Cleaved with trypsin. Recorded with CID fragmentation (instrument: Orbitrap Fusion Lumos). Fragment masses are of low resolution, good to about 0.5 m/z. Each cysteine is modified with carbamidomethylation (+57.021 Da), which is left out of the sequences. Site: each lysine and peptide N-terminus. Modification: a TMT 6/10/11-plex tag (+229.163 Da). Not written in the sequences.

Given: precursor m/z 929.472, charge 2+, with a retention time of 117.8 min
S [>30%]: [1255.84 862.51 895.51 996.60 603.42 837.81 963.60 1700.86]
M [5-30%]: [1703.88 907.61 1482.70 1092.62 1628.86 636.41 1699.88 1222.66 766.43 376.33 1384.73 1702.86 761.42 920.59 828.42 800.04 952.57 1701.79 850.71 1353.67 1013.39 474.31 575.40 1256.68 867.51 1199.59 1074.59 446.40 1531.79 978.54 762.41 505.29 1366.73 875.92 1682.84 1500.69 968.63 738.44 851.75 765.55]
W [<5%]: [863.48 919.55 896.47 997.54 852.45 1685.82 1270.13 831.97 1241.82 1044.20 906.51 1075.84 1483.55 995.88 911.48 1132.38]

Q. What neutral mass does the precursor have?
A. A neutral mass of 1856.929 Da follows from (m/z − 1.00728) × 2.

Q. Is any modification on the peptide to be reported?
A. None.

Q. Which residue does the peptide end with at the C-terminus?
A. Residue: lysine (K).

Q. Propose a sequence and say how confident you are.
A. PFEYETPEMEK
Certainty: 0.99
Lower-ranked matches: nothing close

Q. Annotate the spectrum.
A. 376.33 -> y1 +K | 505.29 -> y2 +E | 636.41 -> y3 +M | 765.55 -> y4 +E | 862.51 -> y5 +P | 963.60 -> y6 +T | 1092.62 -> y7 +E | 1255.84 -> y8 +Y | 1384.73 -> y9 +E | 1531.79 -> y10 +F | 474.31 -> b2 +PF | 603.42 -> b3 +E | 766.43 -> b4 +Y | 895.51 -> b5 +E | 996.60 -> b6 +T | 1222.66 -> b8 +PE | 1353.67 -> b9 +M | 1482.70 -> b10 +E | 1074.59 -> y7-H2O | 1366.73 -> y9-H2O | 978.54 -> b6-H2O | 446.40 -> a2 | 575.40 -> a3 | 738.44 -> a4 | 867.51 -> a5 | 968.63 -> a6 | 920.59 -> p-H2O^2+ | 863.48 -> y5 iso1 | 896.47 -> b5 iso1 | 997.54 -> b6 iso1 | 1256.68 -> y8 iso1 | 1483.55 -> b10 iso1

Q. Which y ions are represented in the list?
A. y1, y2, y3, y4, y5, y6, y7, y8, y9 and y10.

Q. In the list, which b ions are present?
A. b2, b3, b4, b5, b6, b8, b9 and b10.

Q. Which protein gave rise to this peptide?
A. Gamma-interferon-inducible protein 16 (IFI16, Q16666), residues 215 to 225.